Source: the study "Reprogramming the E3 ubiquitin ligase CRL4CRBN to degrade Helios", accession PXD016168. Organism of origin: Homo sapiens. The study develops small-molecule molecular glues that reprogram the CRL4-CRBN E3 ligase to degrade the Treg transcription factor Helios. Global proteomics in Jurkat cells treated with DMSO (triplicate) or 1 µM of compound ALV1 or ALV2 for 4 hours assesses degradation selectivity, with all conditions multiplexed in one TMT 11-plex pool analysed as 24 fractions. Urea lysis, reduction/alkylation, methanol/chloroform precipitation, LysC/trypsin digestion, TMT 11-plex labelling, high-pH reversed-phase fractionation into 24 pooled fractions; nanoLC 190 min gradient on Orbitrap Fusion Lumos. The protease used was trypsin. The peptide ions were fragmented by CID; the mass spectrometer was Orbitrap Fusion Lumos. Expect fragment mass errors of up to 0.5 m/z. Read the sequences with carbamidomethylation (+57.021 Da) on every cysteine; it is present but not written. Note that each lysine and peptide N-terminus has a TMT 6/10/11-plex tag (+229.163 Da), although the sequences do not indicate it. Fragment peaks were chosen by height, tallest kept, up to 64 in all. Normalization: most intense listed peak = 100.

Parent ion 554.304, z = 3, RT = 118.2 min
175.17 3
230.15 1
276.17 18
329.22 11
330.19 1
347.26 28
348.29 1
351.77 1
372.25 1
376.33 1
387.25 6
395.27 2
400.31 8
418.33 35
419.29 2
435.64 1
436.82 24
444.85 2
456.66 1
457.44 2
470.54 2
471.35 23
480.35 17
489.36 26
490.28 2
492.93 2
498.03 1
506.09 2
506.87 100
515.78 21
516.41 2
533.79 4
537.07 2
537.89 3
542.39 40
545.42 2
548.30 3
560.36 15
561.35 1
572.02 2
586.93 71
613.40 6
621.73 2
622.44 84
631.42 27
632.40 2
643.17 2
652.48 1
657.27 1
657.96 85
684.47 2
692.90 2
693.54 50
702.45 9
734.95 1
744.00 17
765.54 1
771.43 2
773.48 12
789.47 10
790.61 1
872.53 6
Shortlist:
* WGSAAAVSAAAAAATR | 99%
Modifications: only the fixed ones | Chemical formula: C69[13C]4H118N21[15N]O22 | Calculated mass: 1659.8896 Da | Source protein: Carnosine N-methyltransferase (CARNMT1, Q8N4J0)
Fragment assignments: y_1 (175.17), y_2 (276.17), y_3-H2O (329.22), y_3 (347.26), y_4-H2O (400.31), y_4 (418.33), y_4 M+1 (419.29), y_11(2+) or b_8(2+) (480.35), y_5 (489.36), y_5 M+1 (490.28), b_9-H2O(2+) or y_12-H2O(2+) (506.87), y_12(2+) or b_9(2+) (515.78), y_6 or b_3 (560.36), b_11(2+) (586.93), b_12(2+) (622.44), y_7 or b_4 (631.42), b_13(2+) (657.96), b_14(2+) (693.54), y_8 or b_5 (702.45), b_15(2+) (744.00), b_6 (773.48), y_9 (789.47), y_9 M+1 (790.61), b_7 (872.53)